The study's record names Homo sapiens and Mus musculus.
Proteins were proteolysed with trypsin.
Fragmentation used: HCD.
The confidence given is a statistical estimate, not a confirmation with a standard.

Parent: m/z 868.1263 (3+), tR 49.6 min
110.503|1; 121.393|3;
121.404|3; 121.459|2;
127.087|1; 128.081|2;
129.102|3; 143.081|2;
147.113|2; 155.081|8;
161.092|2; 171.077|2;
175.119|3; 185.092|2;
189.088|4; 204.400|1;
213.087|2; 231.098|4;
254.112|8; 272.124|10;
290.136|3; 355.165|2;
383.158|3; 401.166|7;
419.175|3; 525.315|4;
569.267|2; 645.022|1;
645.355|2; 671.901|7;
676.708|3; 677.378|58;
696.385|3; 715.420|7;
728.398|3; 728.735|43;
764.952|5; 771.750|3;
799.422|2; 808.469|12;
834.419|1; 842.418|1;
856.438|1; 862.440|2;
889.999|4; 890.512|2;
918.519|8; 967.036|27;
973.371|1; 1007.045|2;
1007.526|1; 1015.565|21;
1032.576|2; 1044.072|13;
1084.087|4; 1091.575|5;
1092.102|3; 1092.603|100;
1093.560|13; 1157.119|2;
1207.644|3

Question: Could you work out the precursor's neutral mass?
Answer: The m/z less the proton mass (1.00728), all multiplied by 3, is 2601.357 Da.

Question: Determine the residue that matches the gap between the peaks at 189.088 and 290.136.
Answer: For a gap of 101.048, the match is threonine (T), with residue mass 101.048.

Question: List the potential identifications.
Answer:
1) STTEPGPPGYSVSPPVPGRSPGLPIR | firm, 99%

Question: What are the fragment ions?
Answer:
mz,ion
127.087,PG-CO internal
155.081,PG internal
161.092,a2
171.077,b2-H2O
175.119,y1
185.092,SP internal
189.088,b2
213.087,TE-H2O internal
231.098,TE internal
272.124,b3-H2O
290.136,b3
401.166,b4-H2O
419.175,b4
525.315,y10++
671.901,y13++
715.420,y14++
764.952,y15++
771.750,y23+++
808.469,y16++
862.440,parent-NH3+++
889.999,y17++
918.519,y18++
967.036,y19++
1007.045,y20-NH3++
1015.565,y20++
1044.072,y21++
1084.087,y22-NH3++
1092.603,y22++
1157.119,y23++
1207.644,y24++